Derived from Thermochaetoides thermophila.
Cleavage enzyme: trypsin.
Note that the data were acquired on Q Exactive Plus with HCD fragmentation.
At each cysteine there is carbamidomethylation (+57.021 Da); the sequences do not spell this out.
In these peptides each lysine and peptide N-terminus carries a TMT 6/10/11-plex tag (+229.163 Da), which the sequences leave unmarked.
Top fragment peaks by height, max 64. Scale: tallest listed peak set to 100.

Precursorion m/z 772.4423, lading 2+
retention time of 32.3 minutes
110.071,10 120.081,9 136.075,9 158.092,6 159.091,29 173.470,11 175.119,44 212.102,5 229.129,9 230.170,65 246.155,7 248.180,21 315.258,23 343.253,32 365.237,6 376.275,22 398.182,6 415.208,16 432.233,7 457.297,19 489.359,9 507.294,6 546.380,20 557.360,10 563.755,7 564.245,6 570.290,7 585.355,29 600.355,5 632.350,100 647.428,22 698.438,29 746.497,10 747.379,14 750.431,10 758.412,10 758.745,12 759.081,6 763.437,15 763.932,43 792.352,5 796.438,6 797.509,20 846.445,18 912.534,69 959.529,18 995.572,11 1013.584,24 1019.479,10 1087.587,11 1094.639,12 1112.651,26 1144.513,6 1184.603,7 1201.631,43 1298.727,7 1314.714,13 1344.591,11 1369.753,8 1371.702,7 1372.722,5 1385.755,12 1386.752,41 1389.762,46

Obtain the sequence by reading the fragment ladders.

With a charge of 2+, the precursor at m/z 772.4423 amounts to 1542.870 Da as a neutral molecule.

Reading from the C-terminal end, the y series starts at water plus a proton (19.018):
y1 175.119: +156.101 = R
y2 246.155: +71.036 = A
y3 432.233: +186.078 = W
y5 632.350: +200.117 = maybe L/I + S, or T + V; order not shown
y6 747.379: +115.029 = D
y7 846.445: +99.066 = V
y8 959.529: +113.084 = L/I
y9 1087.587: +128.058 = Q
y10 1201.631: +114.044 = N
From: last y ion; to: whole peptide (MH+); difference: 342.25 = L/I with the terminal +229.16

Here is the b series, read from the N-terminus and starting from a proton (1.007):
b1 343.253: +342.246 = L/I with the terminal +229.16
b2 457.297: +114.044 = N
b3 585.355: +128.058 = Q
b4 698.438: +113.083 = L/I
b5 797.509: +99.071 = V
b6 912.534: +115.025 = D
b7 1013.584: +101.050 = T
b8 1112.651: +99.067 = V
b9 1298.727: +186.076 = W
From the last b ion to the whole peptide (MH+ - H2O): 227.14 = maybe A + R, or L/I + N, or Q + V; order not shown

The peptide matched here is LNQLVDTVWAR; its mass is calculated as 1542.872 Da. The steps do not tell L from I, so the letters chosen there are not shown by the ladders.

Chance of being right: 99%
Labelled peaks: 175.119 is y1, 246.155 is y2, 432.233 is y3, 632.350 is y5, 747.379 is y6, 846.445 is y7, 959.529 is y8, 1087.587 is y9, 1201.631 is y10, 343.253 is b1, 457.297 is b2, 585.355 is b3, 698.438 is b4, 797.509 is b5, 912.534 is b6, 1013.584 is b7, 1112.651 is b8, 1298.727 is b9, 158.092 is y1-NH3, 229.129 is y2-NH3, 415.208 is y3-NH3, 1184.603 is y10-NH3, 995.572 is b7-H2O, 1094.639 is b8-H2O, 315.258 is a1, 557.360 is a3, 763.437 is parent-H2O^2, 763.932 is parent-NH3^2, 159.091 is imm. W, 230.170 is intact tag